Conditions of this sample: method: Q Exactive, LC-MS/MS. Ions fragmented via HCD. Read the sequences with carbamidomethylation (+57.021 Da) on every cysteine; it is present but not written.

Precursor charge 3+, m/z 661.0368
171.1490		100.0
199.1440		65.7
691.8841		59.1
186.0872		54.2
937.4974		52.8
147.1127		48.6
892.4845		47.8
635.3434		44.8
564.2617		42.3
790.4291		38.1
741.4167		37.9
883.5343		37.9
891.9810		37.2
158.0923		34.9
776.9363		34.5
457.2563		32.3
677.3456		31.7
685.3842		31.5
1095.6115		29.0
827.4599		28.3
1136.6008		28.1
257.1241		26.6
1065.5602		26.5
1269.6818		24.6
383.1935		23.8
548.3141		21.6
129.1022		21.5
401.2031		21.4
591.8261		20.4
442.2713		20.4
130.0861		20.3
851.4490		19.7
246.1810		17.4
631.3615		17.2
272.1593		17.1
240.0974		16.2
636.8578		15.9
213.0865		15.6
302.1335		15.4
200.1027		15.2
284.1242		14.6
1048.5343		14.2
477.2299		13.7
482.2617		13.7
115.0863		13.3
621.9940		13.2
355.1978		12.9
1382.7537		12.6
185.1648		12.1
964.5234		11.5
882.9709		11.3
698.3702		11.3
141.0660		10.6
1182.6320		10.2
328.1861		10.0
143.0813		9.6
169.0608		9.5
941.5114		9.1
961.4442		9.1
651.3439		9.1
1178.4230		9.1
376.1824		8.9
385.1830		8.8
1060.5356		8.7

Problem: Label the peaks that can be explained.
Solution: y1+ +K = 147.1127 | y2+ +V = 246.1810 | y8+ = 883.5343 | y8++ = 442.2713 | y10+ +PD = 1095.6115 | y10++ = 548.3141 | y11++ +S = 591.8261 | y12+ +S = 1269.6818 | y12++ = 635.3434 | y13+ +I = 1382.7537 | y13++ = 691.8841 | y14++ +V = 741.4167 | y15++ +A = 776.9363 | y16++ +T = 827.4599 | y17++ +E = 891.9810 | y18++ +V = 941.5114 | b2+ +VV = 199.1440 | b3+ +E = 328.1861 | y1-H2O+ = 129.1022 | y1-NH3+ = 130.0861 | y17-H2O++ = 882.9709 | b5-H2O+ = 482.2617 | a2+ = 171.1490 | internal-PD = 213.0865 | internal-TAV = 272.1593 | internal-ETA-H2O = 284.1242 | internal-ETA = 302.1335 | internal-VETA = 401.2031 | y17++ iso1 = 892.4845

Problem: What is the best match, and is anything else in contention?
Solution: VVETAVISSPDPVRGEVVK
Confidence: 99%

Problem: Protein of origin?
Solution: Acyl-coenzyme A synthetase ACSM2A, mitochondrial (ACSM2A, Q08AH3), residues 488 to 506 (shared; other genes: 1).